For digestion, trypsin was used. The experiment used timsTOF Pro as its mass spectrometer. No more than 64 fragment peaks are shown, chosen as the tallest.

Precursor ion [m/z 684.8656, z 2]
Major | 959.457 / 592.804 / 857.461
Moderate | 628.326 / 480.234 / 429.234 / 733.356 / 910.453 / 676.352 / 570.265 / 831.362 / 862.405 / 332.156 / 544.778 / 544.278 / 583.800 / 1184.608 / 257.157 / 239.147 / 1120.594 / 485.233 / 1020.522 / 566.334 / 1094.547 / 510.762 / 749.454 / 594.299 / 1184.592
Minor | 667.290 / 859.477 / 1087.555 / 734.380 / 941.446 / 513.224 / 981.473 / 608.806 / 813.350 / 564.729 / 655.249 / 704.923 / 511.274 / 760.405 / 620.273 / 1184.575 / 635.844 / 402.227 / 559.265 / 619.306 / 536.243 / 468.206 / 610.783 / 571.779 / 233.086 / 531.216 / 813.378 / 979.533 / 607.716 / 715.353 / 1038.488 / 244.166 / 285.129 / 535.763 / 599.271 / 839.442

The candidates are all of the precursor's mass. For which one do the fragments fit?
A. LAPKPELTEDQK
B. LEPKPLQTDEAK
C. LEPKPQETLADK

(A)

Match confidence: 99%
Peak annotations: 959.46: y8+; 592.80: y10++; 628.33: y11++; 480.23: y8++; 733.36: y6+; 676.35: p-NH3++; 862.41: y7+; 544.78: y9++ isotope; 544.28: y9++; 583.80: y10-H2O++; 1184.61: y10+; 257.16: y2-H2O+; 1094.55: b10+; 749.45: b7+; 1087.56: y9+; 941.45: y8-H2O+; 620.27: y5+; 979.53: b9+; 715.35: y6-H2O+; 535.76: y9-NH3++